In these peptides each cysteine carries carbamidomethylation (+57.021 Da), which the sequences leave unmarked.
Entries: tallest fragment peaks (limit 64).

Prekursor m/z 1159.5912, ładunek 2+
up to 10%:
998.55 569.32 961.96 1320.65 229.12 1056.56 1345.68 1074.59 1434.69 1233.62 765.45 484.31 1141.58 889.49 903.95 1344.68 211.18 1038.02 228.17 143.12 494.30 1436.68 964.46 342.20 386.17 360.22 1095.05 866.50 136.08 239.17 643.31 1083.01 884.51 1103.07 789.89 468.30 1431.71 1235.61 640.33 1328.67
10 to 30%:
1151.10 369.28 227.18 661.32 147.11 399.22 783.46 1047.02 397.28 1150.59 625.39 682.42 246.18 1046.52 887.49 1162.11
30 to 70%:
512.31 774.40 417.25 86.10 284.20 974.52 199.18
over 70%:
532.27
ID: IIGIDLGTTNSCVSILEN[Deamidated]GNVK
Certainty: 0.99
Theoretical neutral mass: 2317.1835 Da
Precursor error: -6.8 ppm
Explained intensity: 85%
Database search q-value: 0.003
Order taken from the database: C12-V13
Ion assignments: Imm-L/I = 86.10, y1 = 147.11, a2 = 199.18, b2 = 227.18, int ID = 229.12, y2 = 246.18, b3 = 284.20, int IDL = 342.20, y3 = 360.22, a4 = 369.28, b4 = 397.28, int IGID = 399.22, y4 = 417.25, a5 = 484.31, b5-H2O = 494.30, b5 = 512.31, y5 = 532.27, b6 = 625.39, y6-H2O = 643.31, y6 = 661.32, b7 = 682.42, b8-H2O = 765.45, y7 = 774.40, b8 = 783.46, b9-H2O = 866.50, b9 = 884.51, y8 = 887.49, y17(2+) = 903.95, y9 = 974.52, b10 = 998.55, y20-NH3(2+) = 1038.02, y20(2+) = 1046.52, y20(2+) iso1 = 1047.02, y10-NH3 = 1056.56, y21(2+) = 1103.07, prec-H2O(2+) = 1150.59, prec-NH3(2+) = 1151.10, y11 = 1233.62, y12 = 1320.65, b13 = 1344.68, b13 iso1 = 1345.68, b14 = 1431.71, y13 = 1434.69

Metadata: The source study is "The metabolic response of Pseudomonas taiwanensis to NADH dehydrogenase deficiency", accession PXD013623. The biological source of the sample is Pseudomonas taiwanensis. Cells sampled at OD600 0.5, 2.5 and after glucose depletion; proteins extracted from biomass and prepared for shotgun proteomics by a published protocol; LC-MS on an Agilent 6550 iFunnel Q-TOF. The sample: strain: VLB120; material: cells. Digest: trypsin. These spectra were measured on 6550 iFunnel Q-TOF LC/MS.